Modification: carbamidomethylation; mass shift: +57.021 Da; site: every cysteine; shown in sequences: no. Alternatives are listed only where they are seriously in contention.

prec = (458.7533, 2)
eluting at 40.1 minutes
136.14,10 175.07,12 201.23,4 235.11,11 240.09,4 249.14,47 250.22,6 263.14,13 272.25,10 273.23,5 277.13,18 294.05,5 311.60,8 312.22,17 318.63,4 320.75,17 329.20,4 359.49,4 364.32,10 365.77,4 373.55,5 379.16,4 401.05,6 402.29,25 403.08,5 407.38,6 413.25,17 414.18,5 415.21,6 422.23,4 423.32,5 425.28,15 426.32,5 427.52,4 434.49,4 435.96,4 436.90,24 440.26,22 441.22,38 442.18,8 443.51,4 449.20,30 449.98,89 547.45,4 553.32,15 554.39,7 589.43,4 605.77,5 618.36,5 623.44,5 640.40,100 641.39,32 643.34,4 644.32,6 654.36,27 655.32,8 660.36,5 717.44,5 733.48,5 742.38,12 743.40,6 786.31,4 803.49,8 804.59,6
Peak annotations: y1 +R = 175.07, y2 +H = 312.22, y3 +L = 425.28, y4 +Q = 553.32, y5 +S = 640.40, y5^2 = 320.75, y6 +Y = 803.49, y6^2 = 402.29, b2 +LY = 277.13, b3 +S = 364.32, b6 +QLH = 742.38, a2 = 249.14, p-H2O^2 = 449.98, immonium Y = 136.14, y3 isotope = 426.32, y4 isotope = 554.39, y5 isotope = 641.39, b6 isotope = 743.40
Peptide candidates:
1. LYSQLHR (high, 99%)
Modified residues: none | Formula: C41H65N13O11 | Theoretical neutral mass: 915.4926 Da | From protein: Type 1 encapsulin shell protein EncA (encA, Q1D6H4) | Protein's organism: Myxococcus xanthus | Stretches of unproven order: none

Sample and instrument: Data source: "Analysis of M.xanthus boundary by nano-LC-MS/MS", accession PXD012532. Sample: Myxococcus xanthus DK 1622. Sample details: strain: DK1622; material: colony cells from interaction zone; medium: CTT agar (1.5%); pairing: wild type with wild type (non-boundary); genotype: wild type. Peptides were generated by digestion with trypsin. The mass spectrometer used was LTQ Orbitrap Velos, with CID as the fragmentation method. Fragment m/z values are accurate only to about 0.5.